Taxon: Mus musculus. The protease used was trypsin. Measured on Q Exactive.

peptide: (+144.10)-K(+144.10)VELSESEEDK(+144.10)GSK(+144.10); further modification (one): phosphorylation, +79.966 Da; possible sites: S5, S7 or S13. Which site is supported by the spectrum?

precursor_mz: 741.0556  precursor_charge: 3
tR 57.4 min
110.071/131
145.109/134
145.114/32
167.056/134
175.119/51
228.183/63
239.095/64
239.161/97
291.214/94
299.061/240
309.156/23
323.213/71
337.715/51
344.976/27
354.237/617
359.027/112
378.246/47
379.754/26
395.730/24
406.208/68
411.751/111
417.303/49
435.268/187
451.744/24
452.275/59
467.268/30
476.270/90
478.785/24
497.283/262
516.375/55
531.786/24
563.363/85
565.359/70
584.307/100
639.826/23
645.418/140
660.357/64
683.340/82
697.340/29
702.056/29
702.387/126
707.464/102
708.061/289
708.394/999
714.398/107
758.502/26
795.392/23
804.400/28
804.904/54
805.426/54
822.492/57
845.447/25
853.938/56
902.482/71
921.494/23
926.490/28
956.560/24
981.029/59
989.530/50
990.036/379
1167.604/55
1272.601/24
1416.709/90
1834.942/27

S5 accounts for y8++ at 584.307 and y8 at 1167.604, which S7 cannot do. ion(s): y4++ at 354.237, y5++ at 411.751 and y3 at 435.268 | fits: S5 | does not fit: S13. The modification is assigned to S5: (+144.10)-K(+144.10)VELS(+79.97)ESEEDK(+144.10)GSK(+144.10).

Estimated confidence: secure
Annotation:
145.109: tag ion
291.214: y1
323.213: b3++
354.237: y4++
378.246: y2
379.754: b4++
411.751: y5++
417.303: b1
435.268: y3
467.268: y6-H2O++
476.270: y6++
478.785: b6-H3PO4++
516.375: b2
531.786: y7-H2O++
584.307: y8++
639.826: y9-H2O++
645.418: b3
683.340: y10-H3PO4++
707.464: y4
708.394: precursor-H3PO4+++
758.502: b4
804.400: y12-H3PO4++
804.904: y12-H3PO4++ iso1
822.492: y5
853.938: y13-H3PO4++
956.560: b6-H3PO4
1167.604: y8
1416.709: b10-H3PO4